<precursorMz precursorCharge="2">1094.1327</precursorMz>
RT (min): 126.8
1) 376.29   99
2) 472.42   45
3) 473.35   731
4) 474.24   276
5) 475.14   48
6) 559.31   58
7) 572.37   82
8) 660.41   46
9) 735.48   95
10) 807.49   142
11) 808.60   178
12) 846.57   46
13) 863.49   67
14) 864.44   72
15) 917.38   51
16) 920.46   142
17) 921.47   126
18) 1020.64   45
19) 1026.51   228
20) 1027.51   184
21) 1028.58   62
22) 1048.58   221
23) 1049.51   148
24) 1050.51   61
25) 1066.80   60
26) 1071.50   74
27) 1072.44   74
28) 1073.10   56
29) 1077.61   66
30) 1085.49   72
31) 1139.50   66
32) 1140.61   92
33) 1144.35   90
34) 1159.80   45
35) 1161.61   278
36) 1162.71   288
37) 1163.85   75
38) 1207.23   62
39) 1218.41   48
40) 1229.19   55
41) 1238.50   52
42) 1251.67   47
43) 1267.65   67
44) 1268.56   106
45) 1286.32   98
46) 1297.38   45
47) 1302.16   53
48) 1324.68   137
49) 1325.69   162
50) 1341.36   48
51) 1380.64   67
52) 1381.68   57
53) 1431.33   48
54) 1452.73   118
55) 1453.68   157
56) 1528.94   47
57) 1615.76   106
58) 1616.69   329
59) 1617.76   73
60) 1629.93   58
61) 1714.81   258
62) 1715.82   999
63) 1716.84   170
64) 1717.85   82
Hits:
  (tmt)-LSETFLQIYQYVPK(tmt) - 99%
Molecular formula: C99[13C]8H165N19[15N]2O27
Theoretical neutral mass: 2186.2393 Da
Explained intensity: 46%
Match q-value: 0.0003
Source protein: Rho GTPase-activating protein 7 (Dlc1, Q9R0Z9)
Protein positions: 730-743
Precursor neutral mass: 2186.251 Da
Peak annotations: y2 = 473.35 | b8 = 1161.61 | y2 isotope = 474.24 | b12 = 1714.81 | y6 = 1026.51 | b7 = 1048.58 | y6 isotope = 1027.51 | b7 isotope = 1049.51 | b6 = 920.46 | b5 = 807.49 | b9 = 1324.68 | b10 = 1452.73 | b11 = 1615.76 | y1 = 376.29 | y4 = 735.48 | y3 = 572.37 | y9 = 1380.64 | y8 = 1267.65 | y5 = 863.49 | y7 = 1139.50 | b3 = 559.31 | y9 isotope = 1381.68 | b4 = 660.41 | y5-NH3 = 846.57 | a7 = 1020.64

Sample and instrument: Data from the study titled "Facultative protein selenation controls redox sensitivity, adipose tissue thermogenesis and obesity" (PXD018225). Sample species: Mus musculus. The peptides result from digestion with trypsin. Mass spectrometer: LTQ Orbitrap Velos. Fragmentation method: CID. Fragment m/z values are accurate only to about 0.5.